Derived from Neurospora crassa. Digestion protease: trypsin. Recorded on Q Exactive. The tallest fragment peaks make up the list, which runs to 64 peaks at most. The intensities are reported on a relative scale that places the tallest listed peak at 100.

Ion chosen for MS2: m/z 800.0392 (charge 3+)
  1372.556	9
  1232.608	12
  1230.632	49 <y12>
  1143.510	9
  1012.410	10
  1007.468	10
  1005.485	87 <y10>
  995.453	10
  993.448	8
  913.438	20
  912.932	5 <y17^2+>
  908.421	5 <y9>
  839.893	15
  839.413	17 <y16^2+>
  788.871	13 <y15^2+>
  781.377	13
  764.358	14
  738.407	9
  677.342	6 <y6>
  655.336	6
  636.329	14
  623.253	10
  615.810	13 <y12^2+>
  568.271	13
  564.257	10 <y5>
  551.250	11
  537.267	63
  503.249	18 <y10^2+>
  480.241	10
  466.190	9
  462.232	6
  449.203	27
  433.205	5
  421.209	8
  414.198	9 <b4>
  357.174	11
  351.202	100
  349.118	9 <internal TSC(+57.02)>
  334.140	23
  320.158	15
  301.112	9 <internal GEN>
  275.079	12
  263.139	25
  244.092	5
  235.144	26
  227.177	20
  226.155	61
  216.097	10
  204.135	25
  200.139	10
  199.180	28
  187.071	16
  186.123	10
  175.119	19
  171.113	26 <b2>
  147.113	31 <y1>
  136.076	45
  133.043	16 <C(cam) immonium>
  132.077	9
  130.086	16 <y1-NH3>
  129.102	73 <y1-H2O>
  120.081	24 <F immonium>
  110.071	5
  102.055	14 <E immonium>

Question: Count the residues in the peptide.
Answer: 22 amino acid residues.

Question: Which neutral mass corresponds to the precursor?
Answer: A neutral mass of 2397.096 Da follows from (m/z − 1.00728) × 3.

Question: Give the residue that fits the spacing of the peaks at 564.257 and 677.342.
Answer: Gap 113.085: leucine or isoleucine (L/I), residue mass 113.084.

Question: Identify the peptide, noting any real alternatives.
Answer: IGENC(+57.02)FTSC(+57.02)VPKPGSSLSNSEK
Reliability: high, 99%

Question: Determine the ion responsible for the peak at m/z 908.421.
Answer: At m/z 908.421: y9, corresponding to the last 9 residues (GSSLSNSEK), charge 1+.

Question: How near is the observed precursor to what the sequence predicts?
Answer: From the calculated m/z, 800.0386, an error of +0.7 ppm follows.

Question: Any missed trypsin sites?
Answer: It has none.